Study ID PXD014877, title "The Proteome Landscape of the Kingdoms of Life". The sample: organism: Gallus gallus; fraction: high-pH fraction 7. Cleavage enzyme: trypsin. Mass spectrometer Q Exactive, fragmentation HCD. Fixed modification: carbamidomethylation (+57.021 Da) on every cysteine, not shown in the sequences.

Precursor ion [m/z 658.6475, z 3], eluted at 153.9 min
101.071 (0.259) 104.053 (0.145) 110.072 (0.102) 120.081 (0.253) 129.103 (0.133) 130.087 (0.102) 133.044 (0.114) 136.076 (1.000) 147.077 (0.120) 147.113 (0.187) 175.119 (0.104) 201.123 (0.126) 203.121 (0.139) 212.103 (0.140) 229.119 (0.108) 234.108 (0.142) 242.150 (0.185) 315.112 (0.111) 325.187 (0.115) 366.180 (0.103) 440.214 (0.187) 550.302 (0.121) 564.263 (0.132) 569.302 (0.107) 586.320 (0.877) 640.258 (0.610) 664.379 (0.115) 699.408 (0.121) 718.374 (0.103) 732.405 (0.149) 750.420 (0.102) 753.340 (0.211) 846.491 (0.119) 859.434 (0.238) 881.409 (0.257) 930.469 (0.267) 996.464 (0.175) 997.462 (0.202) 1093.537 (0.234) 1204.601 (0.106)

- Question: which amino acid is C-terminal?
  K = lysine.

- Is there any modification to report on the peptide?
  No.

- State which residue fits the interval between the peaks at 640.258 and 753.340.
  The gap equals 113.082 and corresponds to leucine or isoleucine (L/I), which has a residue mass of 113.084.

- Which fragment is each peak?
  m/z 147.113: y1
m/z 586.320: y5
m/z 699.408: y6
m/z 859.434: y7
m/z 930.469: y8
m/z 1093.537: y9
m/z 315.112: b3
m/z 640.258: b6
m/z 753.340: b7
m/z 881.409: b8
m/z 129.103: y1-H2O
m/z 130.087: y1-NH3
m/z 133.044: a1
m/z 201.123: int. LD-CO
m/z 212.103: int. PN
m/z 229.119: int. LD
m/z 242.150: int. IQ
m/z 325.187: int. IPN
m/z 440.214: int. PNLD
m/z 101.071: imm(Q)
m/z 104.053: imm(M)
m/z 136.076: imm(Y)

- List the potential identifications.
  CGPPPMIQYACIPNLDK (99%)

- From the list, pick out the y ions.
  y1, y5, y6, y7, y8 and y9.

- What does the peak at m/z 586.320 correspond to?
  m/z 586.320 represents y5, namely the last 5 residues (PNLDK), charge 1+.

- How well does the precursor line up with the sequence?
  Error in ppm: -0.1 (calculated m/z 658.6476).